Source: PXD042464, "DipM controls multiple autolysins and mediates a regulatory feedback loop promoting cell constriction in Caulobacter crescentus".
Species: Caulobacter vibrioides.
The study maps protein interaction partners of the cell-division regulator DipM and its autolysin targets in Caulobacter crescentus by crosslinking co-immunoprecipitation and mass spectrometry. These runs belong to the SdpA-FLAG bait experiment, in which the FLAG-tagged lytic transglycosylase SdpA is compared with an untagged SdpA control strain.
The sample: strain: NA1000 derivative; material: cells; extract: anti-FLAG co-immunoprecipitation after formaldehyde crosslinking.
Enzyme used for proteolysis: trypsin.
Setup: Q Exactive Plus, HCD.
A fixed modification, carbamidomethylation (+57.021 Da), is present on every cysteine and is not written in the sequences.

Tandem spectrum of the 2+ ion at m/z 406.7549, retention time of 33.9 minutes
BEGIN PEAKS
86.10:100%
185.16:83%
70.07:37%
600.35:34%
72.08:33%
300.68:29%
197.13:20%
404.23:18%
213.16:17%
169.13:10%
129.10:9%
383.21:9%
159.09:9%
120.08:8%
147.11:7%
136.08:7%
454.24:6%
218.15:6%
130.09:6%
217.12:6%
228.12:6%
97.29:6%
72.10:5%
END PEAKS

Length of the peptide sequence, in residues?
7 amino acid residues.

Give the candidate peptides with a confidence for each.
1) IVPVWAK [98%]

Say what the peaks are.
70.07  imm. P
72.08  imm. V
86.10  imm. L/I
129.10  y1-18
130.09  y1-17
147.11  y1
159.09  imm. W
169.13  internal VP-28
185.16  a2
197.13  internal VP
213.16  b2
218.15  y2
300.68  y5^2
383.21  internal PVW
404.23  y3
454.24  internal PVWA
600.35  y5

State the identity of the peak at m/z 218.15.
The peak at m/z 218.15 is y2: the last 2 residues (AK), charge 1+.